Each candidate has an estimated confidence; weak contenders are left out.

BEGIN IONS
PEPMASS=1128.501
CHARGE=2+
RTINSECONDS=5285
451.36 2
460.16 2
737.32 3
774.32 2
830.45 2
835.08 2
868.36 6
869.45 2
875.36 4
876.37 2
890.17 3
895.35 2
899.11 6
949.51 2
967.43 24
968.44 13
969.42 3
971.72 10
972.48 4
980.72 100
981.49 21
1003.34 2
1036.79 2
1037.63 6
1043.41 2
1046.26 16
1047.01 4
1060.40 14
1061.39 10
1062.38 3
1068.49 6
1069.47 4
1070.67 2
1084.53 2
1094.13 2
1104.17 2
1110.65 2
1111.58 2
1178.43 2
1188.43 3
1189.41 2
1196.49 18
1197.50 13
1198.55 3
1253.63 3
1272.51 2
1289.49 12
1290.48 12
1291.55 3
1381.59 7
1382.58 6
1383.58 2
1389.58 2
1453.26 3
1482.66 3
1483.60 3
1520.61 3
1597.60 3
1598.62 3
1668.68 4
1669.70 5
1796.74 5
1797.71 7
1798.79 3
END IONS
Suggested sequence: (tmtpro)-DMGEMVTQGQTDAQYMF
Probability correct: 0.99
Lower-ranked matches: none
Bonds covered: 11 of 16; Source protein: Spectrin beta chain, non-erythrocytic 1 (SPTBN1, Q01082); Location: 1123-1139; Organism: Homo sapiens; Neutral mass: 2254.987 Da; Cleavage: one end was not made by the enzyme; Order taken from the database: D1-E4, Y15-F17
Peaks accounted for:
460.16,y3
774.32,y6
875.36,y7
1003.34,y8
1060.40,y9
1188.43,y10
1289.49,y11
737.32,b4
868.36,b5
967.43,b6
1068.49,b7
1196.49,b8
1253.63,b9
1381.59,b10
1482.66,b11
1597.60,b12
1668.68,b13
1796.74,b14
1043.41,y9-NH3
1272.51,y11-NH3
1178.43,b8-H2O
869.45,b5 M+1
876.37,y7 M+1
968.44,b6 M+1
1061.39,y9 M+1
1069.47,b7 M+1
1189.41,y10 M+1
1197.50,b8 M+1
1382.58,b10 M+1
1483.60,b11 M+1
1598.62,b12 M+1
1669.70,b13 M+1

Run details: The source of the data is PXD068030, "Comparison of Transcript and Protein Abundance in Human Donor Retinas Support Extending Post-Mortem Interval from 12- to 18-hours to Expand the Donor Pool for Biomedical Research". Sampled organism(s): Homo sapiens. The peptides result from digestion with trypsin. Instrument and fragmentation method: Orbitrap Eclipse, CID. The fragment scans are low resolution (about ±0.5 m/z).